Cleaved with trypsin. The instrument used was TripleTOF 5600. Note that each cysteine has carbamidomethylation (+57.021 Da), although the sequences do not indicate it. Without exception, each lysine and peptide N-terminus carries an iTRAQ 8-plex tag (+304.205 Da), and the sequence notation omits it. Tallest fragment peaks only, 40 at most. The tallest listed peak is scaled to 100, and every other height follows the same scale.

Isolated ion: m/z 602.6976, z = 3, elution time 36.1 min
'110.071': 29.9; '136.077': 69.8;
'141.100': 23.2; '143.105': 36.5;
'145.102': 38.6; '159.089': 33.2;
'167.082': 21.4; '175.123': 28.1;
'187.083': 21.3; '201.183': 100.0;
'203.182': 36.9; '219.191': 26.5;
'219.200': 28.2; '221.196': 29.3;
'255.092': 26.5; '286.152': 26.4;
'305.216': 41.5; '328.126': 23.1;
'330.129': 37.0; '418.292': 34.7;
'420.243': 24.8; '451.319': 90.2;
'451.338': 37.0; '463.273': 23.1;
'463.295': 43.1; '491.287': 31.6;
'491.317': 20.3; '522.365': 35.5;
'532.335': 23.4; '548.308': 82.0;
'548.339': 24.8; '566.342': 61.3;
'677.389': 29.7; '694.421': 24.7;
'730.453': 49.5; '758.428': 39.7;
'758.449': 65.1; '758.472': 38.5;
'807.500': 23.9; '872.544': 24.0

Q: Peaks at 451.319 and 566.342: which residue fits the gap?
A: Delta = 115.023; match: aspartate (D) (residue mass 115.027).

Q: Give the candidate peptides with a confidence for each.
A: WGPLLQLQDK
Posterior probability: 99%

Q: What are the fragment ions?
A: y1 451.319, b2 548.308, b4 758.449, y2 566.342, a4 730.453, a1 463.295, Imm-W 159.089, b1 491.287, y3-NH3 677.389, y2-H2O 548.339, y4 807.500

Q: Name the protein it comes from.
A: Uncharacterized protein (Ahy_B07g086242, A0A444Y998), residues 126 to 135; number of other genes with the same peptide: 1.

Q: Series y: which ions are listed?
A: y1, y2 and y4.

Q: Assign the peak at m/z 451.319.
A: At m/z 451.319: y1, corresponding to the last residue (K), charge 1+.

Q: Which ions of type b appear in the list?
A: b1, b2 and b4.